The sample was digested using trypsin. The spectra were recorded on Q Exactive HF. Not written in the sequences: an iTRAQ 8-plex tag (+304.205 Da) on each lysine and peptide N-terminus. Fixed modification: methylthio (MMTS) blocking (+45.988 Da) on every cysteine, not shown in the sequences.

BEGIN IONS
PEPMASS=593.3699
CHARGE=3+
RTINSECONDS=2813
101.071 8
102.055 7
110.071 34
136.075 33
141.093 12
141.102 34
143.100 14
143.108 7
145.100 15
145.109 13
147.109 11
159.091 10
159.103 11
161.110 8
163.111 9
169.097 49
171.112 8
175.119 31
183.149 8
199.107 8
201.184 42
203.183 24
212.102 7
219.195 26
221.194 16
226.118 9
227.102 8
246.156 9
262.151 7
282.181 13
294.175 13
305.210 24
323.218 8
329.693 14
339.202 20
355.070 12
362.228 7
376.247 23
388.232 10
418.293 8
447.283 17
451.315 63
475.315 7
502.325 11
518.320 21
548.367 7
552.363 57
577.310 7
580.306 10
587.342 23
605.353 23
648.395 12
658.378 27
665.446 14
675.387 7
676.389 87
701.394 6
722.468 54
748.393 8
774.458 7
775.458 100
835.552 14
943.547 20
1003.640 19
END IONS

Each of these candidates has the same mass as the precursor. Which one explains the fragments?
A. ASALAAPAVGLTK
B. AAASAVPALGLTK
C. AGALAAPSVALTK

AAASAVPALGLTK, listed as B.

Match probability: 99%
Annotation: internal PA-CO (141.10), internal PA (169.10), internal AV (171.11), internal PAL (282.18), intact tag (305.21), internal AVPA (339.20), b1 (376.25), b2 (447.28), y1 (451.32), y7++ (502.33), b3 (518.32), y2 (552.36), b4-H2O (587.34), b4 (605.35), a5 (648.40), b5-H2O (658.38), y3 (665.45), b5 (676.39), y4 (722.47), b6 (775.46), y5 (835.55), b8 (943.55), y7 (1003.64)